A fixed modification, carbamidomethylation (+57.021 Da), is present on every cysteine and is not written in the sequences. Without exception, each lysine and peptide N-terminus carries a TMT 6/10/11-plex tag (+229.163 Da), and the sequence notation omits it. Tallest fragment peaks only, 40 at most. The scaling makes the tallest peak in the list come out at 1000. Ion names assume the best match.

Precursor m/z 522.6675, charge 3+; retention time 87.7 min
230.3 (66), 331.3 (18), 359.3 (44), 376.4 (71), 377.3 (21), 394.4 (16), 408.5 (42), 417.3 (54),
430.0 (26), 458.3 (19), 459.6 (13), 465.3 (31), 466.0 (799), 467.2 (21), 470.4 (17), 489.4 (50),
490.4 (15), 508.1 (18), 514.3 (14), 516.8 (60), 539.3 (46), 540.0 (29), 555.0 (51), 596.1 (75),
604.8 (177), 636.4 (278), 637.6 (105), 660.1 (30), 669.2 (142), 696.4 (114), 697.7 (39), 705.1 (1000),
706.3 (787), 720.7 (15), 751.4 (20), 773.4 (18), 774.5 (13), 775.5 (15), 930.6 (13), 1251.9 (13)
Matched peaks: 466.0: b4 2+, 636.4: y3, 604.8: y6 2+, 637.6: y3 iso1, 516.8: precursor-H2O 3+, 555.0: y5 2+, 489.4: y2, 539.3: b5 2+, 408.5: b3 2+, 751.4: y4, 458.3: b2, 490.4: y2 iso1, 930.6: b4
Proposed peptides:
* EVKDFLK (0.99)
Mods: only the fixed ones
Formula: C65[13C]12H127N12[15N]3O18
Calculated monoisotopic mass: 1564.9797 Da
Error: +0.6 ppm
Cleavages seen: 5 of 6
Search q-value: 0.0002
Residues the ladder does not order: L6-K7

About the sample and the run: The sample is from Paratrimastix pyriformis. Conditions of this sample: material: cells; tmt channels: differential centrifugation subcellular fractions (LOPIT). For digestion, trypsin was used. For these measurements the instrument was Orbitrap Fusion and fragmentation was done by CID. MS2 resolution: low (0.5 m/z tolerance).